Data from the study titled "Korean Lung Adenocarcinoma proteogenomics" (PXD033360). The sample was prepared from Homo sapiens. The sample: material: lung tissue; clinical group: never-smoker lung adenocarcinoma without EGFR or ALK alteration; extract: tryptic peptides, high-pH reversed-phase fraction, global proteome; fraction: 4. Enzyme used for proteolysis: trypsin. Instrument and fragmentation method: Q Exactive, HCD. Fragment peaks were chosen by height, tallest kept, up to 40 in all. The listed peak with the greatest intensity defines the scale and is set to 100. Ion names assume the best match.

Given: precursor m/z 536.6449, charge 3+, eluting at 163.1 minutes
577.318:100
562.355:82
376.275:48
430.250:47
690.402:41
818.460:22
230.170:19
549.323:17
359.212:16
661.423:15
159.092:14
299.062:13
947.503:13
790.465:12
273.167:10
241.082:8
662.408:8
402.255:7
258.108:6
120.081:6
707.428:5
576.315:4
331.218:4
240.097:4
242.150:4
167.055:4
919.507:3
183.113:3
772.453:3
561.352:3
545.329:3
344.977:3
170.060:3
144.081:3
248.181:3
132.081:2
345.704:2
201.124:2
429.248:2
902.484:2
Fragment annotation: imm. F 120.08, imm. W 159.09, tag ion 230.17, int. QE-H2O 240.10, int. LQ 242.15, int. QE 258.11, y2-NH3^2+ 273.17, y3^2+ 331.22, b1 359.21, y1 376.28, a2 402.26, b2 430.25, y2-NH3 545.33, a3 549.32, y2 562.36, b3 577.32, y3 661.42, a4 662.41, b4 690.40, y4-H2O 772.45, y4 790.47, b5 818.46, a6 919.51, b6 947.50
Peptide: [TMT6plex]-EAFLQEVWK[TMT6plex] [99%]
Molecular formula: C71[13C]8H120N14[15N]2O19 | Calculated monoisotopic mass: 1606.9125 Da | Intensity explained: 89% | Backbone bonds with an ion: 8 of 8 | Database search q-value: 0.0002 | Organism: Homo sapiens | Measured neutral mass: 1606.913 Da | Residues the ladder does not order: none